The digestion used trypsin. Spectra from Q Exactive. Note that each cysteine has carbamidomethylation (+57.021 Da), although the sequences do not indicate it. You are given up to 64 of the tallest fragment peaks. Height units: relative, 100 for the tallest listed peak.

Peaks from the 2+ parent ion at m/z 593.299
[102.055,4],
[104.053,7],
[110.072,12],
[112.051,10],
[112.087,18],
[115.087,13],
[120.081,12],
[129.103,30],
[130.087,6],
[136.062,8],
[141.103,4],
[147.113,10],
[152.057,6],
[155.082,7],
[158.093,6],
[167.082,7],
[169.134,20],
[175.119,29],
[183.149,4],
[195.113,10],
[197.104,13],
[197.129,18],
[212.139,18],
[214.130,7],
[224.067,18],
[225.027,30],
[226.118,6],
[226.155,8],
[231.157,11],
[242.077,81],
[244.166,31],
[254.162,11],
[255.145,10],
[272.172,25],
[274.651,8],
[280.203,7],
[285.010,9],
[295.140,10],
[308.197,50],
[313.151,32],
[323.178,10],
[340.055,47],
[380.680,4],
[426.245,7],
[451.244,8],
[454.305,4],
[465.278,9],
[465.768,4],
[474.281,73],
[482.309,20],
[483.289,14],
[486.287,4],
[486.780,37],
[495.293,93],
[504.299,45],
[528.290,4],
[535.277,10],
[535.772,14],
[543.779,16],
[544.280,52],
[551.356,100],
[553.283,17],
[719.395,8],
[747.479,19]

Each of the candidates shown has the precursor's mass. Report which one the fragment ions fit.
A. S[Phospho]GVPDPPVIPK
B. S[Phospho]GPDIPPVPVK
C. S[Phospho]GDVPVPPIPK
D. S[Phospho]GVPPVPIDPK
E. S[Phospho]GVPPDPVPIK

C, that is, S[Phospho]GDVPVPPIPK.

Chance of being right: 0.99
Annotated peaks: y1-H2O 129.10; y1-NH3 130.09; y1 147.11; b2 225.03; y2-H2O 226.16; b3-H3PO4 242.08; y2 244.17; int(PPI) 308.20; b3 340.06; y4 454.31; y5 551.36; y7 747.48